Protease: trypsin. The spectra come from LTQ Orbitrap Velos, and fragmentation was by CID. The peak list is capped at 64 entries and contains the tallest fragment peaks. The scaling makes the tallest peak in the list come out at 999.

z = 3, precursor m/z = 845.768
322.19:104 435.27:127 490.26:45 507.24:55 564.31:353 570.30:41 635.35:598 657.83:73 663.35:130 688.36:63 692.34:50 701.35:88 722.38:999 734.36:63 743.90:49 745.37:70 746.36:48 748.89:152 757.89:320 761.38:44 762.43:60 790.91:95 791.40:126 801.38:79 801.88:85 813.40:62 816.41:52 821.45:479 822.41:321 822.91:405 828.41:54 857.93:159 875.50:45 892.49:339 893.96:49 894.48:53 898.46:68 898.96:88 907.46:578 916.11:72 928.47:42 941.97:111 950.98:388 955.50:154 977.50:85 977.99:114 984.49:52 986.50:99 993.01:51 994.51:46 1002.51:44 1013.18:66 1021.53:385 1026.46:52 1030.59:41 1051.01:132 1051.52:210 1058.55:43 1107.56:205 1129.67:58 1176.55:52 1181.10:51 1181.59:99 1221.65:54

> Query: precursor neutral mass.
A neutral mass of 2534.282 Da follows from (m/z − 1.00728) × 3.

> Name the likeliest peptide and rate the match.
LAAQ[Deamidated]M[Oxidation]GRPLPFDSLEAVSAEIFR
Conf.: 90%

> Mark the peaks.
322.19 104 y2+
435.27 127 y3+
490.26 45 none
507.24 55 none
564.31 353 y4+
570.30 41 int PLPFD
635.35 598 y5+
657.83 73 b12++
663.35 130 none
688.36 63 none
692.34 50 b13-H2O++
701.35 88 b13++
722.38 999 y6+
734.36 63 none
743.90 49 none
745.37 70 b7+
746.36 48 none
748.89 152 b14-H2O++
757.89 320 b14++
761.38 44 none
762.43 60 none
790.91 95 y14++
791.40 126 y14++ M+1
801.38 79 none
801.88 85 none
813.40 62 b15-H2O++
816.41 52 none
821.45 479 y7+
822.41 321 b15++
822.91 405 b15++ M+1
828.41 54 none
857.93 159 b16++
875.50 45 none
892.49 339 y8+
893.96 49 none
894.48 53 none
898.46 68 b17-H2O++
898.96 88 b17-H2O++ M+1
907.46 578 b17++
916.11 72 none
928.47 42 none
941.97 111 b18-H2O++
950.98 388 b18++
955.50 154 b9+
977.50 85 b19-H2O++
977.99 114 b19-NH3++
984.49 52 none
986.50 99 b19++
993.01 51 none
994.51 46 none
1002.51 44 none
1013.18 66 none
1021.53 385 y9+
1026.46 52 none
1030.59 41 none
1051.01 132 b20++
1051.52 210 b20++ M+1
1058.55 43 none
1107.56 205 b21++
1129.67 58 none
1176.55 52 none
1181.10 51 b22++
1181.59 99 b22++ M+1
1221.65 54 y11+

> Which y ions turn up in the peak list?
y2, y3, y4, y5, y6, y7, y8, y9, y11 and y14.

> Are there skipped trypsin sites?
Zero missed sites.

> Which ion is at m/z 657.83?
The ion observed at m/z 657.83 is b12++. It represents the first 12 residues (LAAQMGRPLPFD), charge 2+.

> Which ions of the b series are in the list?
b7, b9, b12, b13, b14, b15, b16, b17, b18, b19, b20, b21 and b22.